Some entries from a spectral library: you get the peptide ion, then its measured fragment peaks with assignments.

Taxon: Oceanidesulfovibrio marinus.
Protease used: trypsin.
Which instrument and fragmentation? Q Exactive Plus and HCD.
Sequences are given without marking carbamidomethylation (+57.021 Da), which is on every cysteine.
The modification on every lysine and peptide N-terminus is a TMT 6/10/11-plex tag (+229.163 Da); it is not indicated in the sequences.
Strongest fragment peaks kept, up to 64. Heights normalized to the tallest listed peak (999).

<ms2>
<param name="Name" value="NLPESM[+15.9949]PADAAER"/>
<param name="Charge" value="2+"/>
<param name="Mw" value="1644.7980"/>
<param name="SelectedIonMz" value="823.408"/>
<mz>107.967 158.092 175.119 185.115 197.972 197.982 220.483 220.496 230.170 231.003 248.180 284.125 301.666 316.217 316.780 329.239 344.213 359.212 376.276 429.212 429.302 434.795 446.203 446.236 457.297 473.330 487.269 597.394 683.392 689.347 727.334 729.352 735.787 742.420 757.439 758.421 759.429 769.905 770.419 771.430 782.404 782.896 783.397 791.408 806.404 812.397 814.405 814.903 815.896 853.462 899.418 907.404 917.460 1125.522 1136.585 1189.523 1190.518 1201.579 1238.593 1423.681 1425.681 1426.681 1489.695</mz>
<ab>11 11 112 13 12 11 50 39 84 11 27 16 22 21 11 11 136 27 12 11 87 10 15 186 190 44 19 18 36 13 18 35 11 10 24 62 417 11 12 12 25 28 36 999 18 10 14 28 18 26 12 11 19 101 49 23 24 12 15 15 18 20 14</ab>
<assignment>"" "y1-17" "y1" "" "" "" "" "" "tag ion" "" "" "PAD internal" "" "a1" "" "" "b1" "" "" "y4-17" "a2" "" "" "y4" "b2" "" "" "" "b4" "" "" "y7" "" "" "" "" "" "" "b5" "" "" "" "" "p-64^2" "" "" "p-18^2" "" "" "b6-64" "y9-64" "" "b6" "y11-64" "b9-64" "y11" "y11 M+1" "" "y12-64" "" "" "" ""</assignment>
</ms2>
Confidence: 0.99

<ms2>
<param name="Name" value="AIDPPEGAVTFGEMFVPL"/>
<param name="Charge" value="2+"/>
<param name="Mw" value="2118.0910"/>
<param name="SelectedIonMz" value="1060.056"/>
<mz>104.053 120.081 183.112 183.149 187.071 197.128 205.096 219.148 221.128 229.154 230.169 249.123 251.120 254.149 261.090 279.115 301.206 306.143 311.170 318.111 328.222 334.138 407.191 414.290 417.175 426.736 435.186 437.185 452.212 455.246 465.178 481.759 490.764 528.315 529.316 531.287 534.255 540.299 548.215 551.281 566.226 572.813 581.817 590.822 626.369 634.317 646.348 652.328 655.351 683.862 692.867 695.283 748.383 852.464 909.485 980.522 985.458 1079.590 1162.627 1180.637 1327.708 1513.768 1644.802 1791.878</mz>
<ab>34 201 17 20 39 18 42 18 33 999 17 101 48 18 24 51 31 103 36 51 59 147 47 64 22 22 164 19 16 202 37 18 360 16 660 16 23 230 20 43 24 29 469 265 29 31 17 25 285 24 132 30 29 86 53 160 30 310 61 121 24 29 15 23</ab>
<assignment>"immonium M" "immonium F" "" "" "EG internal" "VP internal" "FG internal" "" "TF-28 internal" "y2" "tag ion" "TF internal" "MF-28 internal" "" "EM internal" "MF internal" "b1" "TFG internal" "" "GEM internal" "y3" "FGE internal" "" "b2" "" "" "TFGE internal" "" "PPEGA internal" "" "FGEM internal" "" "" "" "b3" "" "" "" "" "PPEGAV internal" "" "" "" "" "b4" "" "" "" "" "" "" "" "" "b6" "b7" "b8" "" "b9" "b10-18" "b10" "b11" "b13" "b14" "b15"</assignment>
</ms2>
Confidence: 0.99